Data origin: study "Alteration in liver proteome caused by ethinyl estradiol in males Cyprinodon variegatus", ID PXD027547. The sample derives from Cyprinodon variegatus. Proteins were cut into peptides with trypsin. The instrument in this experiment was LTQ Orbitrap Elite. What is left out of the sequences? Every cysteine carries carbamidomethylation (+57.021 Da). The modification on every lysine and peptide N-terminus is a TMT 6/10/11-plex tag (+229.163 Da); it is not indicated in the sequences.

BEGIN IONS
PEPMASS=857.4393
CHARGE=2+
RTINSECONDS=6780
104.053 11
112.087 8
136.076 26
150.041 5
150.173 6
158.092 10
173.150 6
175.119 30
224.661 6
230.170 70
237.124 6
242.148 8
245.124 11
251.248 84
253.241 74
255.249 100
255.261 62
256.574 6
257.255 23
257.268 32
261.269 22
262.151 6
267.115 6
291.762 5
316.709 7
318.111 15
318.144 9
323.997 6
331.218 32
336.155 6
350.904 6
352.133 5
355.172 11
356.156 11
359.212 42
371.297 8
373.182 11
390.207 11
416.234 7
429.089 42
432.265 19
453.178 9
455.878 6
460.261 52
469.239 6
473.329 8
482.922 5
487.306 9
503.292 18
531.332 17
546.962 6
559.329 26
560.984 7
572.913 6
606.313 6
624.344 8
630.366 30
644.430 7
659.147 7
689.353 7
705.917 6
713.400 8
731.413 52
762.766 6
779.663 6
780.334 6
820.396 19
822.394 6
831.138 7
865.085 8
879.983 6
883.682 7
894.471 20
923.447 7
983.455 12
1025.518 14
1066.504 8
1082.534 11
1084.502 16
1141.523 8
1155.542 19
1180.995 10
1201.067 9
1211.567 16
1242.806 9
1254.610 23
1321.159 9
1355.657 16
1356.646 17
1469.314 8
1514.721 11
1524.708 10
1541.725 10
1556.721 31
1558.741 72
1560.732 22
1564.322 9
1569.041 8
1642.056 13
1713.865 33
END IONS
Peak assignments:
- 175.12: y1 +R
- 262.15: y2 +S
- 390.21: y3 +Q
- 503.29: y4 +I
- 689.35: y6 +GE
- 820.40: y7 +M
- 983.46: y8 +Y
- 1084.50: y9 +T
- 1155.54: y10 +A
- 1254.61: y11 +V
- 1355.66: y12 +T
- 359.21: b1 +E
- 460.26: b2 +T
- 559.33: b3 +V
- 630.37: b4 +A
- 731.41: b5 +T
- 894.47: b6 +Y
- 1025.52: b7 +M
- 1082.53: b8 +G
- 1211.57: b9 +E
- 158.09: y1-NH3
- 245.12: y2-NH3
- 373.18: y3-NH3
- 1066.50: y9-H2O
- 713.40: b5-H2O
- 331.22: a1
- 432.27: a2
- 531.33: a3
- 1713.87: parent
- 318.11: internal MGE
- 318.14: internal ATY-H2O
- 336.16: internal ATY
- 352.13: internal YMG
- 453.18: internal TYMG
- 104.05: imm M
- 112.09: imm R-NH3
- 136.08: imm Y
- 230.17: cleaved tag
Proposed peptide: ETVATYMGEIQSR [99%]
Modified residues: only the fixed ones | Formula: C70[13C]4H121N18[15N]O25S | Precursor error: +2.0 ppm | Intensity explained: 44% | Backbone bonds with an ion: 12 of 12 | Source protein: Apolipoprotein Eb (A0A3Q2DAB1) | Organism: Cyprinodon variegatus | Observed mass: 1712.864 Da